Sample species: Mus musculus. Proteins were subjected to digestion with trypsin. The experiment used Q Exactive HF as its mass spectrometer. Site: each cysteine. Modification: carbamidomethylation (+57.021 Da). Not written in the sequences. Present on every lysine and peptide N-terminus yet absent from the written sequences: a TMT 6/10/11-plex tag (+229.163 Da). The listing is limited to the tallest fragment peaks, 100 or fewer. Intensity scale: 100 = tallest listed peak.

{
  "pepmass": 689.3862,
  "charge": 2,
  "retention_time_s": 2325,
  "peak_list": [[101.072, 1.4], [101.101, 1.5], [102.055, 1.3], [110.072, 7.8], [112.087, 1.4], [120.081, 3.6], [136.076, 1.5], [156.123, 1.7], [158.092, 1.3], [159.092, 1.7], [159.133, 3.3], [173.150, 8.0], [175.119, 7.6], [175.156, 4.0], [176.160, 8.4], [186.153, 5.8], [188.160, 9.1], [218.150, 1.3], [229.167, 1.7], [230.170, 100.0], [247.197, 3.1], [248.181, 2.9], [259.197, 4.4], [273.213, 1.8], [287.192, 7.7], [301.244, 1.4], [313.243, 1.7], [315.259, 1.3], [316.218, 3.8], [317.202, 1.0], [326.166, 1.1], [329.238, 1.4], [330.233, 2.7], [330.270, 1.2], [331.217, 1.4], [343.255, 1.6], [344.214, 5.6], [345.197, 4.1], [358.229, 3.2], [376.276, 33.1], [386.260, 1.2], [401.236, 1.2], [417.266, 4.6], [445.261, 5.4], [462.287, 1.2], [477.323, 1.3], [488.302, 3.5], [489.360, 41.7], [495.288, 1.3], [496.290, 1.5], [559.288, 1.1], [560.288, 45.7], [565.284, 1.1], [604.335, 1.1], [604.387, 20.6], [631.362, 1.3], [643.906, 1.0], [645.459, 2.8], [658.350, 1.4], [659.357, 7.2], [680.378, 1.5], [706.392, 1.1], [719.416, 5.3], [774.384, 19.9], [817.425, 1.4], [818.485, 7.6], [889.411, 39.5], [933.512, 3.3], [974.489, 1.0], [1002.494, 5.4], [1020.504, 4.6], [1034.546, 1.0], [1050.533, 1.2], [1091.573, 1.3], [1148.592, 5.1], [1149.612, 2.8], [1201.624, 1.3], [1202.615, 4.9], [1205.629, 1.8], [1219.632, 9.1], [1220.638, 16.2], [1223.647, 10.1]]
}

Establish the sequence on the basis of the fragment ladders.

The uncharged mass of the precursor at m/z 689.3862 (2+) is 1376.758 Da.

Start at 19.018 (water plus a proton) and follow the y series from the C-terminus:
y1 376.276: +357.258 = K(+229.16)
y2 489.360: +113.084 = L/I
y3 604.387: +115.027 = D
y4 719.416: +115.029 = D
y5 818.485: +99.069 = V
y6 933.512: +115.027 = D
y8 1091.573: +158.061 = a gap, perhaps A + S, or G + T
From the last y ion to the whole peptide (MH+): 286.19 = G with the terminal +229.16

Reading from the N-terminal end, the b series starts at a proton (1.007):
b1 287.192: +286.185 = G with the terminal +229.16
b2 344.214: +57.022 = G
b3 445.261: +101.047 = T
b4 560.288: +115.027 = D
b5 659.357: +99.069 = V
b6 774.384: +115.027 = D
b7 889.411: +115.027 = D
b8 1002.494: +113.083 = L/I
From the last b ion up to MH+ less water: 357.26 = K(+229.16)

Assigned peptide GGTDVDDLK, theoretical mass 1376.755 Da. The steps do not tell L from I, so the letters chosen there are not shown by the ladders.

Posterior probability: 0.99
Assigned peaks: 230.170 = cleaved tag; 259.197 = a1; 287.192 = b1; 316.218 = a2; 344.214 = b2; 376.276 = y1; 401.236 = y5-NH3++; 417.266 = a3; 445.261 = b3; 489.360 = y2; 560.288 = b4; 604.387 = y3; 631.362 = a5; 659.357 = b5; 680.378 = prec-H2O++; 719.416 = y4; 774.384 = b6; 818.485 = y5; 889.411 = b7; 933.512 = y6; 1002.494 = b8; 1091.573 = y8